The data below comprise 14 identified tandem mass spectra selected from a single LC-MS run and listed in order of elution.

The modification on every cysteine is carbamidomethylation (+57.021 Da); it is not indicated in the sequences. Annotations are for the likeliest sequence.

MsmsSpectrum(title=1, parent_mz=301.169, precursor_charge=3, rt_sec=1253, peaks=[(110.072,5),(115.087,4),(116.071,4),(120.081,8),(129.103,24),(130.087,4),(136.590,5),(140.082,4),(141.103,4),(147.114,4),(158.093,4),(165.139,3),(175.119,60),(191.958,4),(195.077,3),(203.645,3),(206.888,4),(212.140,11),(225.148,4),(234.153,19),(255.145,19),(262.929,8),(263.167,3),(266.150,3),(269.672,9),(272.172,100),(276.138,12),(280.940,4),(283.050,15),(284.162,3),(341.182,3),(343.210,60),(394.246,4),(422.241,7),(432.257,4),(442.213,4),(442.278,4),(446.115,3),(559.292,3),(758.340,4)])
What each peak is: 136.590 (y2(2+)); 158.093 (y1-17); 175.119 (y1); 212.140 (b2-64); 255.145 (y2-17); 266.150 (int(PSV-18)); 272.172 (y2); 276.138 (b2); 284.162 (int(PSV)); 343.210 (y3); 442.213 (b4-18); 442.278 (y4); 559.292 (b5)
Top candidate: M[Oxidation]KPSVAPR - 98%
Mods: oxidation on M1
Calculated mass: 900.4851 Da
Intensity explained: 64%
Cleavages seen: 5 of 7
Residues whose order the peaks leave open: M1-K2, P3-S4

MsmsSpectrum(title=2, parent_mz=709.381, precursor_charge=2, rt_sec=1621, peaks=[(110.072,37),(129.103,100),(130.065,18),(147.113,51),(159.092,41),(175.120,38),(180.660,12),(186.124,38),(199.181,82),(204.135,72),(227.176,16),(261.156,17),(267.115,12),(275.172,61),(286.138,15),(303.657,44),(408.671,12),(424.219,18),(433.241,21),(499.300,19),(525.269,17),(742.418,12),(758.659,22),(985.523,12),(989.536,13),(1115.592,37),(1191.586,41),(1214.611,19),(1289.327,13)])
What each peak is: 129.103 (y1-18); 147.113 (y1); 159.092 (imm W); 186.124 (y2-18); 204.135 (y2); 275.172 (y3); 286.138 (int(VDA)); 433.241 (y5); 499.300 (b4); 742.418 (b7); 985.523 (b9)
Top candidate: KRVDATAGWSAAGK - 90%
Mods: none
Calculated mass: 1416.7474 Da
Intensity explained: 49%
Cleavages seen: 6 of 13
Residues whose order the peaks leave open: K1-D4, A5-A7, G8-W9, S10-A11

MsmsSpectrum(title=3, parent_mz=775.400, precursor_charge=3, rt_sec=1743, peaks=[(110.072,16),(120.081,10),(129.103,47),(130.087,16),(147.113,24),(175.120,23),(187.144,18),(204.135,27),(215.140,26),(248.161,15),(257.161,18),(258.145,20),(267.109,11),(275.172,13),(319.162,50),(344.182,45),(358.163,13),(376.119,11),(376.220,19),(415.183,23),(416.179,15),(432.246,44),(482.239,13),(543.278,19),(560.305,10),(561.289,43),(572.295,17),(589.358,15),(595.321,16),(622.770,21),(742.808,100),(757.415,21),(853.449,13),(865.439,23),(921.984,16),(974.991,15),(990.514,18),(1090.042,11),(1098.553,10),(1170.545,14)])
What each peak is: 110.072 (imm H); 129.103 (y1-18); 130.087 (y1-17); 147.113 (y1); 257.161 (y2-18); 258.145 (y2-17); 275.172 (y2); 376.220 (y3); 482.239 (b4); 595.321 (b5); 853.449 (b15(2+)); 865.439 (y15(2+)); 921.984 (y16(2+)); 974.991 (b17(2+)); 990.514 (y17(2+)); 1090.042 (y19-17(2+)); 1098.553 (y19(2+))
Top candidate: KSEHLSVRPQTALEENETQK - 90%
Mods: none
Calculated mass: 2323.1768 Da
Intensity explained: 34%
Cleavages seen: 8 of 19
Residues whose order the peaks leave open: S2-E3, S6-E15, N16-E17

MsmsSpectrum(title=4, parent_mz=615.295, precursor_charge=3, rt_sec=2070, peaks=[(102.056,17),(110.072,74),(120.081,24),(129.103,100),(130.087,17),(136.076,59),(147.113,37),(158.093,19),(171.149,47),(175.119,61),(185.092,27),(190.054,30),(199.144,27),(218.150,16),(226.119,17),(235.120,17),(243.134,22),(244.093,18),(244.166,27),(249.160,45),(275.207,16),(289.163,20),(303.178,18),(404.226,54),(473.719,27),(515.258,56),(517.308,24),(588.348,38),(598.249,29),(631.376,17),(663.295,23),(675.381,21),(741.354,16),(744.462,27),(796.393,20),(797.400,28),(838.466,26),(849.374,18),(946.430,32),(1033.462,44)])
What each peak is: 102.056 (imm E); 129.103 (y1-18); 130.087 (y1-17); 147.113 (y1); 185.092 (a2); 275.207 (y2); 598.249 (b5); 631.376 (y5); 744.462 (y6)
Top candidate: DPQQEPM[Oxidation]EEIENLKK - 90%
Mods: oxidation on M7
Calculated mass: 1842.8669 Da
Intensity explained: 23%
Cleavages seen: 5 of 14
Residues whose order the peaks leave open: D1-E5, P6-E9, E11-L13

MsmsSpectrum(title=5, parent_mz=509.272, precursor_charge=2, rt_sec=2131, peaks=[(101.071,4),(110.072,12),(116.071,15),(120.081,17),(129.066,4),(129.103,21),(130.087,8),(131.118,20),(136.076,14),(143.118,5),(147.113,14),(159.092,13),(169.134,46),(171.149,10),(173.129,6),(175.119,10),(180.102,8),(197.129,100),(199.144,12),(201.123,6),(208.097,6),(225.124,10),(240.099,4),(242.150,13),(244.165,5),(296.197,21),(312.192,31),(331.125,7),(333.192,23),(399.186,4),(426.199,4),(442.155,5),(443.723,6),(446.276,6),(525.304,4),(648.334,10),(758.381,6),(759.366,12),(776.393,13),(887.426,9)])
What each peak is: 101.071 (imm Q); 129.103 (y1-18); 130.087 (y1-17); 147.113 (y1); 159.092 (imm W); 225.124 (b2-17); 242.150 (b2); 331.125 (int(QSD)); 333.192 (y2); 443.723 (y7-18(2+)); 446.276 (y3); 648.334 (y5); 758.381 (y6-18); 759.366 (y6-17); 776.393 (y6); 887.426 (y7-17)
Top candidate: LQQSDIWK - 95%
Mods: none
Calculated mass: 1016.5291 Da
Intensity explained: 32%
Cleavages seen: 5 of 7
Residues whose order the peaks leave open: L1-Q2, S4-D5

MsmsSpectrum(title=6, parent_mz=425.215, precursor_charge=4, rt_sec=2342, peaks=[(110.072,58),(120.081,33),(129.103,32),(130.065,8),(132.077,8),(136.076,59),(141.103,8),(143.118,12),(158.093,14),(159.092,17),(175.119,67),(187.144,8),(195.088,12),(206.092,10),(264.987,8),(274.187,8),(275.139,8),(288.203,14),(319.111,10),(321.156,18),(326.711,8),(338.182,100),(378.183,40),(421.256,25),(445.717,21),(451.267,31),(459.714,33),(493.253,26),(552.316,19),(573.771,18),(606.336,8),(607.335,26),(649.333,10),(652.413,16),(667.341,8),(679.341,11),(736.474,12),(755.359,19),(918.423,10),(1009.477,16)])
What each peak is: 110.072 (imm H); 120.081 (imm F); 136.076 (imm Y); 158.093 (y1-17); 175.119 (y1); 195.088 (b2); 321.156 (y2-17); 338.182 (y2); 378.183 (b6(2+)); 451.267 (y3); 459.714 (b7(2+)); 552.316 (y4); 573.771 (b9(2+)); 649.333 (y5-18); 667.341 (y5); 755.359 (b6); 918.423 (b7)
Top candidate: HGFRQEYLDTLYR - 99%
Mods: none
Calculated mass: 1696.8322 Da
Intensity explained: 63%
Cleavages seen: 8 of 12
Residues whose order the peaks leave open: H1-G2, F3-E6

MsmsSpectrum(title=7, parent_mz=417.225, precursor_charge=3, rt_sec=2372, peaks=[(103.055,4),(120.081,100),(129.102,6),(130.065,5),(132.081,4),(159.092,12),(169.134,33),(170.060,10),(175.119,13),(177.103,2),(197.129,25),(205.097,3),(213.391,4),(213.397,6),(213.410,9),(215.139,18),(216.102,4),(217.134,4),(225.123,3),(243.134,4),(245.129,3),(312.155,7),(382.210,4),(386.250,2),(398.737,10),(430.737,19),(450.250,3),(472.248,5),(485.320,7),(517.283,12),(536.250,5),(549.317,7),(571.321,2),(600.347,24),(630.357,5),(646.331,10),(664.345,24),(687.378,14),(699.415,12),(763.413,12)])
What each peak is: 120.081 (imm F); 129.102 (y1-18); 169.134 (int(PV-28)); 197.129 (int(PV)); 215.139 (a2); 217.134 (int(FP-28)); 225.123 (b2-18); 243.134 (b2); 245.129 (int(FP)); 312.155 (int(PVD)); 382.210 (y6(2+)); 386.250 (y3-64); 398.737 (y7-64(2+)); 430.737 (y7(2+)); 450.250 (y3); 485.320 (y4-64); 549.317 (y4); 600.347 (y5-64); 646.331 (y5-18); 664.345 (y5); 699.415 (y6-64); 763.413 (y6)
Top candidate: ELFPVDVM[Oxidation]RK - 99%
Mods: oxidation on M8
Calculated mass: 1248.6536 Da
Intensity explained: 74%
Cleavages seen: 6 of 9
Residues whose order the peaks leave open: E1-L2, M8-K10

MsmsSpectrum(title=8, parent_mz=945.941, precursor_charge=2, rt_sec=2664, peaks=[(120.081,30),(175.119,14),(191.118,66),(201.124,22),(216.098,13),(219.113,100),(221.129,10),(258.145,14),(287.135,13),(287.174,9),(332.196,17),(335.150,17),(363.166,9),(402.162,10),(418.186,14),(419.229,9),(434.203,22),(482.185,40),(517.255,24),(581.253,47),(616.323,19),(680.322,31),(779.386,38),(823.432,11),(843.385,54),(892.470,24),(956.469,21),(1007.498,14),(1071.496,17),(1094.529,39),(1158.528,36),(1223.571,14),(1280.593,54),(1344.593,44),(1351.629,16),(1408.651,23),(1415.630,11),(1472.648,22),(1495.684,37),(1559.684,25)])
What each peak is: 120.081 (imm F); 175.119 (y1); 191.118 (a2); 201.124 (int(IS)); 216.098 (int(SGA)); 219.113 (b2); 258.145 (int(ISG)); 332.196 (b3); 335.150 (y2); 418.186 (y3-64); 419.229 (b4); 482.185 (y3); 517.255 (y4-64); 581.253 (y4); 616.323 (y5-64); 680.322 (y5); 779.386 (y6-64); 843.385 (y6); 892.470 (y7-64); 956.469 (y7); 1007.498 (y8-64); 1071.496 (y8); 1094.529 (y9-64); 1158.528 (y9); 1223.571 (y10-64); 1280.593 (y11-64); 1344.593 (y11); 1351.629 (y12-64); 1408.651 (y13-64); 1415.630 (y12); 1472.648 (y13); 1495.684 (y14-64); 1559.684 (y14)
Top candidate: AFISGAGESDIYVVM[Oxidation]CR - 99%
Mods: oxidation on M15
Calculated mass: 1889.8652 Da
Intensity explained: 92%
Cleavages seen: 14 of 16
Residues whose order the peaks leave open: A1-F2, G7-E8

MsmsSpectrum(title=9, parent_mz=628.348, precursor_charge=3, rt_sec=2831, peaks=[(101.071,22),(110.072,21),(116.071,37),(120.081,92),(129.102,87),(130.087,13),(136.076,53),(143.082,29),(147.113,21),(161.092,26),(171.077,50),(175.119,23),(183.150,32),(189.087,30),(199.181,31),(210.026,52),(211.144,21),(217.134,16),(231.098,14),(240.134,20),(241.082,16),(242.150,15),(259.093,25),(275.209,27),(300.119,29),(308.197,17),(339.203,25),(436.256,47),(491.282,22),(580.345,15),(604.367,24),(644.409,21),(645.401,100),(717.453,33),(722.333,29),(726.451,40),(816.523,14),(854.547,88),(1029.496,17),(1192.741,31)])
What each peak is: 101.071 (imm Q); 120.081 (imm F); 129.102 (y1-18); 130.087 (y1-17); 147.113 (y1); 161.092 (a2); 171.077 (b2-18); 183.150 (int(PL-28)); 189.087 (b2); 211.144 (int(PL)); 231.098 (int(TE)); 241.082 (int(EE-18)); 242.150 (int(LQ)); 259.093 (int(EE)); 275.209 (y2); 300.119 (b3-18); 308.197 (int(PPL)); 339.203 (int(PLQ)); 436.256 (int(PPLQ)); 580.345 (int(PILQQ)); 644.409 (y5); 645.401 (y11(2+)); 854.547 (y7); 1029.496 (b9); 1192.741 (y10)
Top candidate: STEEFPPLQPILQQKK - 90%
Mods: none
Calculated mass: 1882.0200 Da
Intensity explained: 66%
Cleavages seen: 7 of 15
Residues whose order the peaks leave open: S1-T2, E3-F5, P7-Q9, P10-I11, L12-Q14

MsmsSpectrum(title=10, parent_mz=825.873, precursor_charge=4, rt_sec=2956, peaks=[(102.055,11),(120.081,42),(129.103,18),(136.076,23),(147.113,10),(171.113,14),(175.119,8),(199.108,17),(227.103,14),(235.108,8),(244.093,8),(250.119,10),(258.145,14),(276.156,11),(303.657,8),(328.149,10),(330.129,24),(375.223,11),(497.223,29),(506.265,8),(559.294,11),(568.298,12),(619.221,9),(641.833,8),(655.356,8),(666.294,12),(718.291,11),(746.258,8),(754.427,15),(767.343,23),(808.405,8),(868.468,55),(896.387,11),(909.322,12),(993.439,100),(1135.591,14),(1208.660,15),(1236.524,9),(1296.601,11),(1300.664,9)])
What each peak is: 102.055 (imm E); 120.081 (imm F); 129.103 (y1-18); 136.076 (imm Y); 147.113 (y1); 171.113 (int(PT-28)); 199.108 (int(PT)); 227.103 (int(EP)); 235.108 (int(SF)); 244.093 (int(EN)); 258.145 (y2-18); 276.156 (y2); 328.149 (int(PET)); 375.223 (y3); 497.223 (y8(2+)); 506.265 (y4); 568.298 (b11-18(2+)); 619.221 (int(PETCM)); 641.833 (b12-18(2+)); 655.356 (b6); 666.294 (y5); 718.291 (int(PETCMV)); 754.427 (b7); 767.343 (y6); 868.468 (b8); 896.387 (y7); 993.439 (y8); 1135.591 (b11-18); 1236.524 (y10); 1300.664 (b12)
Top candidate: LTVHGFVNPTSFVYGSNDENEPETCMVEK - 90%
Mods: only the fixed ones
Calculated mass: 3299.4751 Da
Intensity explained: 83%
Cleavages seen: 13 of 28
Residues whose order the peaks leave open: L1-F6, P9-F12, V13-E19, N20-E21

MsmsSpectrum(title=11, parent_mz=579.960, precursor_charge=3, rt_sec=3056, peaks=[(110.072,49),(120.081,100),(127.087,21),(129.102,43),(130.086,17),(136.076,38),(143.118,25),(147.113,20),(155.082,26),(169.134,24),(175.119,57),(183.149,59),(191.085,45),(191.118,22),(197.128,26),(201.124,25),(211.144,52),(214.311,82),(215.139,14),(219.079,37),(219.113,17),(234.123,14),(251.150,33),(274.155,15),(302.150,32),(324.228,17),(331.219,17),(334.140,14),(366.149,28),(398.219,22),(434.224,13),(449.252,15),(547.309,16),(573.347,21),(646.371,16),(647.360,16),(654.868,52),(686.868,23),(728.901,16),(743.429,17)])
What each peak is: 120.081 (imm F); 155.082 (b2-64); 175.119 (y1); 191.085 (a2); 219.079 (b2); 302.150 (b3-64); 324.228 (int(PLL)); 331.219 (y2); 366.149 (b3); 573.347 (y4); 654.868 (y11-64(2+)); 686.868 (y11(2+))
Top candidate: M[Oxidation]AFPLLDM[Oxidation]VDLERR - 90%
Mods: oxidation on M1 and oxidation on M8
Calculated mass: 1736.8590 Da
Intensity explained: 38%
Cleavages seen: 5 of 13
Residues whose order the peaks leave open: M1-A2, P4-D10, L11-E12

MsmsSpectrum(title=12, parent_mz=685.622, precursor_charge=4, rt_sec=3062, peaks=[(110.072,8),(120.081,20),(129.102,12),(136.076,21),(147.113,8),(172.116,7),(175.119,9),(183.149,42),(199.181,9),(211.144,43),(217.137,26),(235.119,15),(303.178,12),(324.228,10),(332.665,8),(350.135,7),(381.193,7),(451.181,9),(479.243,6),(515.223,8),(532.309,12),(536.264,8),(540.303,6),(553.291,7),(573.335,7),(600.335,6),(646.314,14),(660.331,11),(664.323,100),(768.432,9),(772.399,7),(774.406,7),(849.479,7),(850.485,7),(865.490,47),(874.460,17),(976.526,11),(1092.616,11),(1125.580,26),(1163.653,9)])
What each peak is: 110.072 (imm H); 129.102 (y1-18); 136.076 (imm Y); 147.113 (y1); 183.149 (int(PL-28)); 211.144 (int(PL)); 235.119 (b2); 324.228 (int(LPL)); 332.665 (b6(2+)); 350.135 (int(DYA)); 381.193 (b7(2+)); 451.181 (int(TDYA)); 479.243 (b4); 532.309 (y6); 536.264 (b5); 540.303 (int(PLITD)); 646.314 (b6-18); 664.323 (b6); 768.432 (y8); 865.490 (y9); 874.460 (b8); 976.526 (y10-17); 1092.616 (y11); 1163.653 (y12)
Top candidate: HPLMGQPLPLITDYAVQPHVGTGAVK - 90%
Mods: none
Calculated mass: 2738.4578 Da
Intensity explained: 71%
Cleavages seen: 12 of 25
Residues whose order the peaks leave open: H1-P2, L3-M4, P9-Y14, V16-Q17, H19-V20, G21-V25

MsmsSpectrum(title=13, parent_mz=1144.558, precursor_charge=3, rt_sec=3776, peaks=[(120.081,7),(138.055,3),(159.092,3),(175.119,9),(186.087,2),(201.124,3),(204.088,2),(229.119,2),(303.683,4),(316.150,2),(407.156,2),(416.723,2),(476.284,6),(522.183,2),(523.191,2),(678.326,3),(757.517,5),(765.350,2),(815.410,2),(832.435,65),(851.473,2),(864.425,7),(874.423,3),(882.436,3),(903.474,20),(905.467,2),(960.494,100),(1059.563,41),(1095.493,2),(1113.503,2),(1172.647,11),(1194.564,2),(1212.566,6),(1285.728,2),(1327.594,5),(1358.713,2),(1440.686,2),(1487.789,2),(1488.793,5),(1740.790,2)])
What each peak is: 120.081 (imm F); 175.119 (y1); 186.087 (int(NA)); 201.124 (int(DL-28)); 229.119 (int(DL)); 316.150 (int(SDL)); 407.156 (int(DGFS)); 416.723 (y7(2+)); 476.284 (y4); 678.326 (b7-18); 765.350 (b8-18); 815.410 (y7-17); 832.435 (y7); 864.425 (b9-18); 882.436 (b9); 903.474 (y8); 960.494 (y9); 1059.563 (y10); 1095.493 (b11-18); 1113.503 (b11); 1172.647 (y11); 1194.564 (b12-18); 1212.566 (b12); 1285.728 (y12); 1327.594 (b13); 1440.686 (b14); 1487.789 (y14); 1740.790 (b17)
Top candidate: LGSYFGASVCAVDLNADGFSDLLVGAPMQSTIR - 90%
Mods: only the fixed ones
Calculated mass: 3430.6537 Da
Intensity explained: 90%
Cleavages seen: 15 of 32
Residues whose order the peaks leave open: L1-V9, C10-A11, N15-D17, G18-F19, S20-D21, P27-Q29, S30-I32

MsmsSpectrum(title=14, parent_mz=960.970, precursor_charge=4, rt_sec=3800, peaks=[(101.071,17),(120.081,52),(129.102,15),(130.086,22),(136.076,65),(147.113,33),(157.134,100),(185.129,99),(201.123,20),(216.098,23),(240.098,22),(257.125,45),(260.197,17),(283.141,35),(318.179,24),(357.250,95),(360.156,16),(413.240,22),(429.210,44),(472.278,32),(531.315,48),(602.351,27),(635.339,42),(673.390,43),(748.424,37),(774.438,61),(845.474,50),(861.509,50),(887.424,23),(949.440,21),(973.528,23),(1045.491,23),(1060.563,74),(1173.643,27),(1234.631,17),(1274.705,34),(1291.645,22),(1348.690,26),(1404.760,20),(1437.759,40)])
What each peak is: 101.071 (imm Q); 120.081 (imm F); 129.102 (y1-18); 130.086 (y1-17); 136.076 (imm Y); 147.113 (y1); 201.123 (int(IS)); 216.098 (int(SQ)); 257.125 (int(QQ)); 260.197 (y2); 283.141 (b3-18); 318.179 (int(GLF)); 360.156 (int(PFD)); 429.210 (b4); 531.315 (y5); 602.351 (y6); 673.390 (y7); 774.438 (y8); 845.474 (y9); 887.424 (b8); 973.528 (y10); 1045.491 (b10); 1060.563 (y11); 1173.643 (y12); 1274.705 (y13); 1437.759 (y14)
Top candidate: ATQQPFDVSAFNASYSDSGLFGIYTISQATAAGDVIK - 90%
Mods: none
Calculated mass: 3839.8530 Da
Intensity explained: 60%
Cleavages seen: 15 of 36
Residues whose order the peaks leave open: A1-Q4, P5-V8, S9-A10, F11-I23, G33-V35
Further peaks fit a co-eluting peptide: ALLDSQFSYQHAIEESVVLIYDPLK, charge 3, m/z 960.17; its peaks: 185.129 (b2); 357.250 (y3); 413.240 (b4); 472.278 (y4); 635.339 (y5); 748.424 (y6); 861.509 (y7); 1404.760 (y12)

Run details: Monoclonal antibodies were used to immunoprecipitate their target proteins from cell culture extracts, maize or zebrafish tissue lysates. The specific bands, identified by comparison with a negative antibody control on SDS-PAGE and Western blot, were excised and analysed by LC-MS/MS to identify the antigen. The sample: material: SDS-PAGE gel band of immunoprecipitate; treatment: immunoprecipitation with monoclonal antibody; extract: antibody pull-down, in-gel digest. Digestion was done with trypsin. Fragmented using HCD.